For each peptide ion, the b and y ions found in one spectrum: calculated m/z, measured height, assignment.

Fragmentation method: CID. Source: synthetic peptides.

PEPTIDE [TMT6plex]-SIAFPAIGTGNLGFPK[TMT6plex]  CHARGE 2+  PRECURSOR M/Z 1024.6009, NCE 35
317.202=100[b1] 376.276=60[y1] 430.286=270[b2] 473.328=819[y2] 501.323=649[b3]
620.397=310[y3] 648.392=849[b4] 677.418=250[y4] 700.909=20[y12^2] 745.445=50[b5]
774.443=30[y13^2] 790.502=100[y5] 816.482=270[b6] 904.545=50[y6] 929.566=380[b7]
961.567=130[y7] 986.587=80[b8] 1062.615=90[y8] 1087.635=70[b9] 1119.636=549[y9]
1144.656=30[b10] 1232.720=150[y10] 1258.699=80[b11] 1303.757=60[y11] 1371.783=120[b12]
1400.810=999[y12] 1428.805=80[b13] 1547.878=220[y13] 1575.873=290[b14] 1618.915=100[y14]
1732.000=20[y15]

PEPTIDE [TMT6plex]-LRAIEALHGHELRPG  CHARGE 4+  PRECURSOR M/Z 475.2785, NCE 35
173.092=91[y2] 236.798=61[y6^3] 250.181=91[b2^2] 285.700=30[b3^2] 301.491=61[y8^3]
329.193=121[y3] 342.242=45[b4^2] 343.254=76[b1] 354.693=454[y6^2] 378.571=257[b8^3]
383.204=515[y7^2] 397.578=182[b9^3] 405.879=15[y11^3] 406.763=166[b5^2] 442.277=999[y4]
443.265=590[b10^3] 451.733=242[y8^2] 467.253=106[y13^3] 486.279=409[b11^3] 499.355=818[b2]
508.275=45[y9^2] 519.287=61[y14^3] 523.974=106[b12^3] 543.794=121[y10^2] 567.353=878[b8^2]
570.393=288[b3] 571.320=984[y5] 576.007=303[b13^3] 595.864=954[b9^2] 608.315=91[y11^2]
664.393=61[b10^2] 664.857=30[y12^2] 683.477=30[b4] 700.376=61[y13^2] 708.379=166[y6]
728.915=15[b11^2] 765.400=182[y7] 785.457=30[b12^2] 812.519=45[b5] 883.556=61[b6]
996.640=227[b7]

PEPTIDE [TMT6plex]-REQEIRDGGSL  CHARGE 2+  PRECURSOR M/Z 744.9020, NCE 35
386.271=100[b1] 443.253=10[b5^2] 515.314=60[b2] 521.304=160[b6^2] 578.817=999[b7^2]
604.305=40[y6] 607.328=10[b8^2] 635.839=40[b9^2] 643.372=90[b3] 679.355=360[b10^2]
717.389=480[y7] 772.415=430[b4] 846.432=20[y8] 885.499=40[b5] 974.490=60[y9]
1103.533=90[y10]

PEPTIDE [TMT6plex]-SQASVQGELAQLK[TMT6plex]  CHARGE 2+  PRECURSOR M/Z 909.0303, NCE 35
317.202=100[b1] 376.276=569[y1] 445.261=240[b2] 489.360=340[y2] 494.305=10[y7^2]
516.298=280[b3] 558.335=60[y8^2] 603.330=500[b4] 607.869=50[y9^2] 617.418=340[y3]
651.385=20[y10^2] 686.904=30[y11^2] 688.456=430[y4] 702.398=420[b5] 801.540=490[y5]
830.457=999[b6] 887.478=739[b7] 930.582=160[y6] 987.604=789[y7] 1016.521=609[b8]
1115.662=500[y8] 1129.605=340[b9] 1200.642=300[b10] 1214.731=270[y9] 1301.763=370[y10]
1328.701=380[b11] 1372.800=240[y11] 1441.785=300[b12] 1500.858=100[y12]

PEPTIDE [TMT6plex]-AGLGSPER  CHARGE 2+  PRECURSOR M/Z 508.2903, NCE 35
175.119=450[y1] 244.627=50[y4^2] 273.138=120[y5^2] 301.207=150[b1] 304.162=20[y2]
358.229=130[b2] 401.214=110[y3] 471.313=330[b3] 488.246=80[y4] 528.334=250[b4]
545.268=210[y5] 615.366=999[b5] 658.352=80[y6] 712.419=30[b6] 715.373=380[y7]
841.462=919[b7]

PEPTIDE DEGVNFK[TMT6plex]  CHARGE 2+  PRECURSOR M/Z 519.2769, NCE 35
245.077=100[b2] 302.098=210[b3] 368.731=20[y4^2] 376.276=529[y1] 397.242=110[y5^2]
401.167=440[b4] 461.763=40[y6^2] 523.344=70[y2] 637.387=999[y3] 662.278=170[b6]
736.456=50[y4] 793.477=120[y5]